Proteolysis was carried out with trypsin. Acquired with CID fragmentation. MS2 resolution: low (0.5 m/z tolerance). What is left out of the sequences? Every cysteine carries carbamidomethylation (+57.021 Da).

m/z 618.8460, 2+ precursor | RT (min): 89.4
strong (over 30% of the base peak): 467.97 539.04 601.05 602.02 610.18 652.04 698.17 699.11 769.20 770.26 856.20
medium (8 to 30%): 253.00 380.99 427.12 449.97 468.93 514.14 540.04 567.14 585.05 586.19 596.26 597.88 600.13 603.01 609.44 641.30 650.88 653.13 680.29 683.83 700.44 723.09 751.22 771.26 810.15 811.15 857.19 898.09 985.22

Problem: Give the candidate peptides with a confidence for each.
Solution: LSLLSALASQSF 0.99

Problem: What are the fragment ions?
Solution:
253.00,y2+
380.99,y3+
467.97,y4+
539.04,y5+
652.04,y6+
723.09,y7+
810.15,y8+
427.12,b4+
514.14,b5+
585.05,b6+
698.17,b7+
769.20,b8+
856.20,b9+
449.97,y4-H2O+
567.14,b6-H2O+
680.29,b7-H2O+
751.22,b8-H2O+
468.93,y4+ iso1
540.04,y5+ iso1
586.19,b6+ iso1
770.26,b8+ iso1
811.15,y8+ iso1
857.19,b9+ iso1

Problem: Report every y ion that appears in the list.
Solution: y2, y3, y4, y5, y6, y7 and y8.

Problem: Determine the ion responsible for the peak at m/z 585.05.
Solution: The ion b6+ gives the peak at m/z 585.05; it corresponds to the first 6 residues (LSLLSA), charge 1+.

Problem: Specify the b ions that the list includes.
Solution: b4, b5, b6, b7, b8 and b9.

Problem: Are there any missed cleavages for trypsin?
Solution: Zero.